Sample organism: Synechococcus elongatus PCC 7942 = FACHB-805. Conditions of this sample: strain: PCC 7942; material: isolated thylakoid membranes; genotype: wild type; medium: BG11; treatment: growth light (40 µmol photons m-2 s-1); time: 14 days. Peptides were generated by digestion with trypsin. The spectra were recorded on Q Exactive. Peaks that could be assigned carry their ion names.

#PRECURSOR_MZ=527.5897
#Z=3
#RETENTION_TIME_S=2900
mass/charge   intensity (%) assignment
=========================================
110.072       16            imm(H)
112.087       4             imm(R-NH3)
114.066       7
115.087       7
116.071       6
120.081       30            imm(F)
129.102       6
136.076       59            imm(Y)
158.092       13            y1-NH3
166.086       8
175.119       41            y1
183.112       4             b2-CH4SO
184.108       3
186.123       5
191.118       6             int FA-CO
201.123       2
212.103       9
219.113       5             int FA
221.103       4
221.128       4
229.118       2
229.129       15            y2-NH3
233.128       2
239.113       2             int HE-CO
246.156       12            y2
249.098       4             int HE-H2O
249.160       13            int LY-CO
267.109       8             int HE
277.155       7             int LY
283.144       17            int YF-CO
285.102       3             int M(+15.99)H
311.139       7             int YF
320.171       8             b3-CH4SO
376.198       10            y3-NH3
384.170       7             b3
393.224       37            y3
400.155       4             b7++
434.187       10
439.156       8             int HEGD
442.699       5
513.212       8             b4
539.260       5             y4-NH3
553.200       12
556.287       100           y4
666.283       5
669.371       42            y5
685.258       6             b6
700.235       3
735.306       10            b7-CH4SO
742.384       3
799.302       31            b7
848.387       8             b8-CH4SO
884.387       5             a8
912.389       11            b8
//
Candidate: VM(+15.99)HEGDNLLYFAR
Match probability: 98%
Monoisotopic mass: 1579.7453 Da
Precursor mass error: +1.2 ppm
Explained intensity: 84%
Backbone bonds with an ion: 9 of 12
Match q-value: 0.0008
Residues whose order the peaks leave open: V1-H3, G5-D6